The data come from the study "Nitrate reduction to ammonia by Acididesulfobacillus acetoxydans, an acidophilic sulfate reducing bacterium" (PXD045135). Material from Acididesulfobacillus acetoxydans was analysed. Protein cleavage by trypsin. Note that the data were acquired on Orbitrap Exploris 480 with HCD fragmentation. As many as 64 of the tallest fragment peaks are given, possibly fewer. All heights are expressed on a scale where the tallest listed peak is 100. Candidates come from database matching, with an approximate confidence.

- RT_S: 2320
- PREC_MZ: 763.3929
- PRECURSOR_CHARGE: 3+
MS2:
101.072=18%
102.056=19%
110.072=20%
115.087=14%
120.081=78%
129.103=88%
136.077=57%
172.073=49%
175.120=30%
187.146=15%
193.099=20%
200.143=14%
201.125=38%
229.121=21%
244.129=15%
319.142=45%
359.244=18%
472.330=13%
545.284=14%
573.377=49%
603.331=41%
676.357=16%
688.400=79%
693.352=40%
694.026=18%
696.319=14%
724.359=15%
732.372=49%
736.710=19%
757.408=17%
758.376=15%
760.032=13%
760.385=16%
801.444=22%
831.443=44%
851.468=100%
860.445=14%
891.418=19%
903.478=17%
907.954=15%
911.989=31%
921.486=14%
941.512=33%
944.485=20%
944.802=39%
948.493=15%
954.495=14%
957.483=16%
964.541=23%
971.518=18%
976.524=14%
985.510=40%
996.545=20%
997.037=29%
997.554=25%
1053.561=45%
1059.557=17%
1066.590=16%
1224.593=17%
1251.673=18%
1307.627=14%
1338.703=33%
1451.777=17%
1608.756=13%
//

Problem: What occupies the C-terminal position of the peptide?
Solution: Residue: arginine (R).

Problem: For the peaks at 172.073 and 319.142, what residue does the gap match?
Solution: The observed gap, 147.069, agrees with the residue mass of phenylalanine (F), 147.068.

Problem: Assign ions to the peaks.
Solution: 102.056 E immonium, 120.081 F immonium, 136.077 Y immonium, 172.073 b_2, 175.120 y_1, 201.125 int. IS, 244.129 int. DK, 319.142 b_3, 359.244 y_3, 472.330 y_4, 573.377 y_5, 688.400 y_6, 851.468 y_7, 903.478 y_17-17(2+), 911.989 y_17(2+), 964.541 y_8, 976.524 y_18-18(2+), 985.510 y_18(2+), 1251.673 y_11, 1338.703 y_12, 1451.777 y_13

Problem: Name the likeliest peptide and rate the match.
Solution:
* GNFFGADKISGETLYDTILAR: 99%